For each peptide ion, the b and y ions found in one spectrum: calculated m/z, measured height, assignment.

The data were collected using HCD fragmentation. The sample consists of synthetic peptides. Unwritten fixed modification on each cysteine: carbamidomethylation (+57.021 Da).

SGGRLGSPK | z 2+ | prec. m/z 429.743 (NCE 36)
145.061 : 0.20 b2 / 147.113 : 0.44 y1 / 202.082 : 0.02 b3 / 244.166 : 0.55 y2 / 251.155 : 0.03 y5 2+ / 358.183 : 0.20 b4 / 528.289 : 0.29 b6 / 615.321 : 1.00 b7
712.374 : 0.03 b8 / 771.447 : 0.12 y8

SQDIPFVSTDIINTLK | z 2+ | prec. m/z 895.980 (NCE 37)
147.113 : 0.02 y1 / 216.098 : 0.52 b2 / 260.197 : 0.03 y2 / 331.125 : 1.00 b3 / 361.245 : 0.03 y3 / 444.209 : 0.03 b4 / 475.287 : 0.12 y4 / 588.372 : 0.09 y5
701.456 : 0.09 y6 / 816.483 : 0.04 y7 / 917.530 : 0.04 y8 / 1004.562 : 0.12 y9 / 1103.631 : 0.07 y10 / 1250.699 : 0.03 y11 / 1347.752 : 0.20 y12

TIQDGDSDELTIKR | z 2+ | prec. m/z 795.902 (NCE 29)
175.119 : 0.40 y1 / 215.139 : 0.42 b2 / 303.214 : 0.19 y2 / 343.198 : 0.18 b3 / 416.298 : 0.07 y3 / 458.225 : 0.13 b4 / 481.269 : 0.05 y8 2+ / 517.346 : 0.26 y4
567.293 : 0.22 y10 2+ / 624.807 : 0.06 y11 2+ / 630.430 : 0.17 y5 / 688.836 : 0.99 y12 2+ / 745.378 : 0.13 y13 2+ / 759.472 : 0.33 y6 / 874.499 : 0.08 y7 / 961.531 : 0.51 y8
1076.558 : 0.23 y9 / 1133.580 : 0.77 y10 / 1248.607 : 1.00 y11 / 1376.665 : 0.51 y12

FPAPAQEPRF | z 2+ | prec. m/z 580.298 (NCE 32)
166.086 : 0.03 y1 / 245.128 : 0.35 b2 / 316.166 : 0.14 b3 / 322.187 : 0.01 y2 / 338.674 : 0.01 y5 2+ / 413.218 : 0.01 b4 / 419.240 : 0.25 y3 / 422.719 : 0.56 y7 2+
458.238 : 0.07 y8 2+ / 497.759 : 0.01 b9 2+ / 506.764 : 0.12 y9 2+ / 548.283 : 0.05 y4 / 676.341 : 0.14 y5 / 741.357 : 0.02 b7 / 747.378 : 0.17 y6 / 844.431 : 1.00 y7
915.468 : 0.45 y8 / 1012.521 : 0.10 y9

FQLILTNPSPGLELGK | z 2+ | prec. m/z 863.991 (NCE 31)
147.113 : 0.02 y1 / 204.134 : 0.08 y2 / 276.134 : 1.00 b2 / 317.218 : 0.08 y3 / 389.218 : 0.82 b3 / 446.261 : 0.09 y4 / 449.256 : 0.01 y9 2+ / 502.302 : 0.20 b4
559.345 : 0.03 y5 / 613.343 : 0.01 y12 2+ / 615.386 : 0.03 b5 / 616.366 : 0.03 y6 / 713.419 : 0.71 y7 / 716.434 : 0.03 b6 / 800.451 : 0.11 y8 / 830.477 : 0.01 b7
897.504 : 0.88 y9 / 1011.547 : 0.23 y10 / 1112.595 : 0.38 y11 / 1225.679 : 0.36 y12 / 1338.763 : 0.12 y13 / 1451.847 : 0.07 y14

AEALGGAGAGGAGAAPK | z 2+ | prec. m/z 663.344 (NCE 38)
147.113 : 0.12 y1 / 201.087 : 0.56 b2 / 244.166 : 0.73 y2 / 272.124 : 1.00 b3 / 315.203 : 0.28 y3 / 386.240 : 0.07 y4 / 443.261 : 0.22 y5 / 471.244 : 0.04 y13 2+
514.298 : 0.08 y6 / 571.320 : 0.12 y7 / 628.341 : 0.36 y8 / 699.378 : 0.11 y9 / 756.400 : 0.45 y10 / 827.437 : 0.11 y11 / 884.458 : 0.25 y12 / 941.480 : 0.61 y13
1054.564 : 0.09 y14 / 1125.601 : 0.02 y15

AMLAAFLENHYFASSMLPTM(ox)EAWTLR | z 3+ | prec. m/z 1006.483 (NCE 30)
175.119 : 0.08 y1 / 203.085 : 0.22 b2 / 316.169 : 0.15 b3 / 387.206 : 0.12 b4 / 389.251 : 0.10 y3 / 458.243 : 0.11 b5 / 560.776 : 0.52 y9 2+ / 575.330 : 0.11 y4
605.312 : 0.09 b6 / 617.318 : 0.17 y10 2+ / 646.367 : 0.12 y5 / 704.840 : 0.11 b12 2+ / 740.358 : 0.08 b13 2+ / 775.410 : 0.11 y6 / 847.438 : 0.03 b8 / 922.445 : 0.10 y7
1023.493 : 0.08 y8 / 1098.540 : 0.04 b10 / 1120.546 : 1.00 y9 / 1233.630 : 0.13 y10 / 1261.603 : 0.11 b11 / 1364.670 : 0.03 y11 / 1408.672 : 0.10 b12 / 1451.702 : 0.03 y12

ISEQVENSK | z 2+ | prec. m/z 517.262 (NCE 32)
147.113 : 0.03 y1 / 201.123 : 0.23 b2 / 234.145 : 0.08 y2 / 288.653 : 0.01 y5 2+ / 330.166 : 0.02 b3 / 348.188 : 0.22 y3 / 352.682 : 0.02 y6 2+ / 417.204 : 0.01 y7 2+
458.225 : 0.04 b4 / 460.720 : 0.02 y8 2+ / 477.230 : 0.31 y4 / 557.293 : 0.01 b5 / 576.299 : 0.37 y5 / 686.336 : 0.06 b6 / 704.357 : 0.28 y6 / 833.400 : 0.45 y7
920.432 : 1.00 y8

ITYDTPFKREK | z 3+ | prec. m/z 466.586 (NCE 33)
147.113 : 0.03 y1 / 215.139 : 0.11 b2 / 276.155 : 0.01 y2 / 354.214 : 0.03 y5 2+ / 402.740 : 0.40 y6 2+ / 432.257 : 0.14 y3 / 453.264 : 0.42 y7 2+ / 510.777 : 0.13 y8 2+
560.352 : 0.14 y4 / 592.309 : 0.35 y9 2+ / 642.833 : 0.48 y10 2+ / 707.420 : 0.21 y5 / 804.473 : 1.00 y6 / 905.520 : 0.30 y7 / 1020.547 : 0.37 y8 / 1183.611 : 0.01 y9

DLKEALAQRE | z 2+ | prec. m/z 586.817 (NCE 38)
148.060 : 0.21 y1 / 229.118 : 0.10 b2 / 304.162 : 0.09 y2 / 357.213 : 0.02 b3 / 432.220 : 0.09 y3 / 472.762 : 0.19 y8 2+ / 486.256 : 0.13 b4 / 503.257 : 0.32 y4
513.291 : 0.01 b9 2+ / 529.304 : 0.03 y9 2+ / 557.293 : 0.04 b5 / 616.341 : 0.31 y5 / 687.378 : 0.92 y6 / 816.421 : 1.00 y7 / 944.516 : 0.22 y8

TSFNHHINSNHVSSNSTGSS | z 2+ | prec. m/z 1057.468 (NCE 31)
189.087 : 0.10 b2 / 351.151 : 0.09 y4 / 450.198 : 0.11 b4 / 576.763 : 0.11 b10 2+ / 587.257 : 0.47 b5 / 639.258 : 0.15 y7 / 639.271 : 0.15 y13 2+ / 645.292 : 1.00 b11 2+
694.826 : 0.58 b12 2+ / 724.316 : 0.74 b6 / 726.290 : 0.24 y8 / 738.342 : 0.36 b13 2+ / 764.343 : 0.09 y15 2+ / 781.858 : 0.15 b14 2+ / 825.358 : 0.10 y9 / 832.872 : 0.09 y16 2+
837.400 : 0.59 b7 / 838.880 : 0.61 b15 2+ / 882.396 : 0.45 b16 2+ / 932.920 : 0.13 b17 2+ / 951.443 : 0.37 b8 / 961.430 : 0.23 b18 2+ / 962.417 : 0.32 y10 / 963.428 : 0.14 y18 2+
1004.946 : 0.25 b19 2+ / 1038.475 : 0.16 b9 / 1152.518 : 0.48 b10 / 1163.492 : 0.15 y12 / 1277.535 : 0.31 y13 / 1289.577 : 0.81 b11 / 1388.645 : 0.75 b12 / 1390.619 : 0.20 y14
1475.677 : 0.15 b13 / 1527.678 : 0.40 y15

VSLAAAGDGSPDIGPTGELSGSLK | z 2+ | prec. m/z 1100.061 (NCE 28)
147.113 : 0.12 y1 / 300.192 : 0.11 b3 / 371.229 : 0.10 b4 / 404.250 : 0.14 y4 / 442.266 : 0.15 b5 / 491.282 : 0.24 y5 / 513.303 : 0.13 b6 / 604.366 : 0.22 y6
685.352 : 0.14 b8 / 685.862 : 0.11 y14 2+ / 790.430 : 0.14 y8 / 829.405 : 0.23 b10 / 950.468 : 0.15 y21 2+ / 988.531 : 0.27 y10 / 1045.552 : 0.94 y11 / 1154.569 : 0.15 b13
1158.636 : 0.16 y12 / 1273.663 : 0.26 y13 / 1370.716 : 1.00 y14 / 1457.748 : 0.16 y15 / 1514.770 : 0.26 y16 / 1686.818 : 0.29 y18 / 1757.855 : 0.20 y19

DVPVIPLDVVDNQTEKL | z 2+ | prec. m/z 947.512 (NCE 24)
132.102 : 0.01 y1 / 215.103 : 0.03 b2 / 260.197 : 0.03 y2 / 312.155 : 0.12 b3 / 389.239 : 0.01 y3 / 411.224 : 0.49 b4 / 490.287 : 0.02 y4 / 524.308 : 0.47 b5
618.346 : 0.01 y5 / 621.361 : 0.01 b6 / 685.862 : 0.17 y12 2+ / 732.389 : 0.05 y6 / 734.445 : 0.02 b7 / 742.404 : 0.14 y13 2+ / 840.464 : 1.00 y15 2+ / 847.416 : 0.04 y7
889.999 : 0.01 y16 2+ / 946.484 : 0.04 y8 / 948.540 : 0.02 b9 / 1045.552 : 0.03 y9 / 1047.609 : 0.01 b10 / 1160.579 : 0.03 y10 / 1273.663 : 0.01 y11 / 1370.716 : 0.67 y12
1483.800 : 0.04 y13